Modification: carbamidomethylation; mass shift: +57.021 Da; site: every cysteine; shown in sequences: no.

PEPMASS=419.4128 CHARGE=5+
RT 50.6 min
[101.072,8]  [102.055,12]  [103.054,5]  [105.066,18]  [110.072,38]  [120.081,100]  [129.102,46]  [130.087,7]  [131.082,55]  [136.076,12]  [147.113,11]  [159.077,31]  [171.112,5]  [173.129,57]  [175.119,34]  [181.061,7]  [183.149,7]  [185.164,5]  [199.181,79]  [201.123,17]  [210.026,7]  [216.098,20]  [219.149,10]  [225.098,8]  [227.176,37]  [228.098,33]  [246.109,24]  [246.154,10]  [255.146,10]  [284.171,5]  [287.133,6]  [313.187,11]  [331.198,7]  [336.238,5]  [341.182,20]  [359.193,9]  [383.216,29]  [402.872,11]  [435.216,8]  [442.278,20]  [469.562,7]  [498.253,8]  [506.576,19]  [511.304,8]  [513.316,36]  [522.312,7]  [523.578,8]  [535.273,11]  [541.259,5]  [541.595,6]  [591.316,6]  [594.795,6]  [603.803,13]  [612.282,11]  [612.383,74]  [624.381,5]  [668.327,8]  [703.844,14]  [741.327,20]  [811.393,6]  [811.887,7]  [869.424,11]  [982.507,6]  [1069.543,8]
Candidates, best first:
- SASLISQAEHSLKENDHAR (confidence 0.99)
Modifications: none; Theoretical neutral mass: 2092.0297 Da; Precursor error: -1.0 ppm; Bonds covered: 15 of 18; Protein match: E3 ubiquitin-protein ligase Midline-1 (MID1, O15344); Position in protein: 309-327; Species: Homo sapiens; Observed mass: 2092.028 Da
Ions assigned:
y1: 175.119
y2: 246.154
y3: 383.216
y5: 612.282
y6: 741.327
y7: 869.424
y7^2: 435.216
y8: 982.507
y9: 1069.543
y9^2: 535.273
y10^2: 603.803
y10^3: 402.872
y11^2: 668.327
y12^2: 703.844
y12^3: 469.562
y14^2: 811.393
y14^3: 541.259
b2: 159.077
b3: 246.109
b4: 359.193
y10-H2O^2: 594.795
b3-H2O: 228.098
b4-H2O: 341.182
a2: 131.082
a4: 331.198
int(SQA): 287.133
immonium Q: 101.072
immonium E: 102.055
immonium H: 110.072
y14^3 13C: 541.595

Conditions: The sample analysed here came from Homo sapiens. Sample details: material: colon tissue; method: LC-MS/MS, Q Exactive HF. Protein digestion was performed with trypsin. Fragmentation: HCD.